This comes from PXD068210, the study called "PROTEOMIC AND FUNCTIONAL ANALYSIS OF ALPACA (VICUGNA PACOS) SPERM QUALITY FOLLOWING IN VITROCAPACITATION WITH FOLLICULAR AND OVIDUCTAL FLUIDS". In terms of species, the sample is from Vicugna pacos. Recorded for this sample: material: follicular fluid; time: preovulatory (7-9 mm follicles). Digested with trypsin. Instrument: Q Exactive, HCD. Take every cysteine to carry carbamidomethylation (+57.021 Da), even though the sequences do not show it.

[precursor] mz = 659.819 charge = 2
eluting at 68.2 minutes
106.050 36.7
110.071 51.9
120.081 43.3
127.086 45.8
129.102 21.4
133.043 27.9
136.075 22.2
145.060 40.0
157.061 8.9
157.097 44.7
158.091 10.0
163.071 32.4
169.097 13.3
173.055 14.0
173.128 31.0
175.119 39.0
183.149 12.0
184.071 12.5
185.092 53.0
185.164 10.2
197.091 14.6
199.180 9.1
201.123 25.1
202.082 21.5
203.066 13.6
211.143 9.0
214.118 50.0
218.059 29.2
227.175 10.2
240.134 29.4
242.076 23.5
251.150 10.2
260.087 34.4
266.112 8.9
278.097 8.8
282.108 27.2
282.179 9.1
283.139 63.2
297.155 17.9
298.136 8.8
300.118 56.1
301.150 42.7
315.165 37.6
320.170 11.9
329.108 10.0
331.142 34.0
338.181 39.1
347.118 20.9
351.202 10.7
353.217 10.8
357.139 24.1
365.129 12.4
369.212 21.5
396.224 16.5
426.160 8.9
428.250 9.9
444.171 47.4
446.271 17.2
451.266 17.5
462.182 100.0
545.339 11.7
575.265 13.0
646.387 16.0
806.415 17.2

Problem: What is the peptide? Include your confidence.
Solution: VNSLLGCLPSN[Deamidated]GS
Estimated confidence: firm

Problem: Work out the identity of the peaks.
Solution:
| m/z | ion |
|---|---|
| 106.050 | y1 |
| 133.043 | imm(C(cam)) |
| 145.060 | y2-H2O |
| 163.071 | y2 |
| 197.091 | b2-NH3 |
| 214.118 | b2 |
| 260.087 | y3-H2O |
| 278.097 | y3 |
| 282.108 | internal PSN[Deamidated]-H2O |
| 283.139 | b3-H2O |
| 297.155 | internal NSL-H2O |
| 300.118 | internal PSN[Deamidated] |
| 301.150 | b3 |
| 315.165 | internal NSL |
| 331.142 | internal LGC |
| 347.118 | y4-H2O |
| 357.139 | internal PSN[Deamidated]G |
| 365.129 | y4 |
| 396.224 | b4-H2O |
| 428.250 | internal NSLL |
| 444.171 | y5-H2O |
| 462.182 | y5 |
| 575.265 | y6 |

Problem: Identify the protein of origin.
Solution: Hemopexin (HPX, A0A6I9I7Y0), residues 443 to 455.

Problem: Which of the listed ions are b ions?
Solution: b2 and b3.

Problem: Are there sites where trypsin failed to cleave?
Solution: No missed cleavages.